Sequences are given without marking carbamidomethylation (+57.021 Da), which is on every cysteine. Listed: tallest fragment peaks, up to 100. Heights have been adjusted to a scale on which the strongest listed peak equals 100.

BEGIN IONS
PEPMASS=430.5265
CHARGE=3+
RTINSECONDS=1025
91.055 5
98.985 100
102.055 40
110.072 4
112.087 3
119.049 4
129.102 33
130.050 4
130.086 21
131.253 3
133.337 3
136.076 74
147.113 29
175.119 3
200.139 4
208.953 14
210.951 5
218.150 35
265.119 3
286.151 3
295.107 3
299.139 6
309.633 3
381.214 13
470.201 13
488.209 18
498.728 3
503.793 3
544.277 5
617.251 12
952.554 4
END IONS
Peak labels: 102.055 (a1), 112.087 (imm. R-NH3), 129.102 (y1-H2O), 130.086 (y1-NH3), 136.076 (imm. Y), 147.113 (y1), 200.139 (y2-H2O), 218.150 (y2), 286.151 (b2), 381.214 (y3), 470.201 (b4-H2O), 488.209 (b4), 544.277 (y4), 617.251 (b5)
Best candidate: ERSDEEYYAK
How sure: firm, 99%
Mods: none | Monoisotopic mass: 1288.5572 Da | Share of listed intensity explained: 64% | Cleavages seen: 7 of 9 | Protein match: Transforming growth factor beta-2 proprotein (TGFB2, P61812) | Species: Homo sapiens | Precursor neutral mass: 1288.558 Da | Residues whose order the peaks leave open: E1-R2, S3-D4

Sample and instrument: Origin (species): Homo sapiens. The study profiles the proteome of extracellular vesicles (exosomes) released by four Merkel cell carcinoma cell lines, to find vesicle proteins shared across lines and linked to motility, metastasis and tumour progression. Vesicles from each cell line were analysed in a single initial run and in two further triplicate series. Experimental condition: health: Merkel cell carcinoma; material: extracellular vesicles (exosomes) from cell culture; strain: MCC26. Peptides were generated by digestion with trypsin. Peptides were fragmented with HCD.